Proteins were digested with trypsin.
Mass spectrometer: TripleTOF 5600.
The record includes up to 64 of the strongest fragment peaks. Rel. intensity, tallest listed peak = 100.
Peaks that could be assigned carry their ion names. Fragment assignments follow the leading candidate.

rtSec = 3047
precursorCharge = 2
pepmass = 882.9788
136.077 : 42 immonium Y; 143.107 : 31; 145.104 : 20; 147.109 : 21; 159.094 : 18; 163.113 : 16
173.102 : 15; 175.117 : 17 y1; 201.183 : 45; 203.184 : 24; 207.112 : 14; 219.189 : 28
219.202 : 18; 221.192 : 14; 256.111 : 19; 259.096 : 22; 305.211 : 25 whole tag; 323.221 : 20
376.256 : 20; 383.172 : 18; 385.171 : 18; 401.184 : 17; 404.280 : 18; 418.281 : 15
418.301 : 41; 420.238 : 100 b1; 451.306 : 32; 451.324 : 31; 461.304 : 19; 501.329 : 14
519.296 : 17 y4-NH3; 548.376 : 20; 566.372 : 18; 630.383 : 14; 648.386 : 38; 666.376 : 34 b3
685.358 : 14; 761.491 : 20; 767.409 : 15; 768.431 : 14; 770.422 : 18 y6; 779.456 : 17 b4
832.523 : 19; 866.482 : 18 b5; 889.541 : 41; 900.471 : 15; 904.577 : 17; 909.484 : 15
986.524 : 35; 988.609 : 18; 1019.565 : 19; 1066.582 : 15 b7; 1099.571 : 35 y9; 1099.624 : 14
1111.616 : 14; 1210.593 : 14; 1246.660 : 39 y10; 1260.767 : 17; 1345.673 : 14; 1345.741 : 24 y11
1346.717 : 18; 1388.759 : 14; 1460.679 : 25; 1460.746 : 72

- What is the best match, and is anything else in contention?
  {"[+304.2054]-DVFLSEAYFLTR": 0.99}

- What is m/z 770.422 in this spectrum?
  The peak at m/z 770.422 is y6: the last 6 residues (AYFLTR), charge 1+.

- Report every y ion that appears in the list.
  y1, y6, y9, y10 and y11.

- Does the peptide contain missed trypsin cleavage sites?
  No missed cleavages.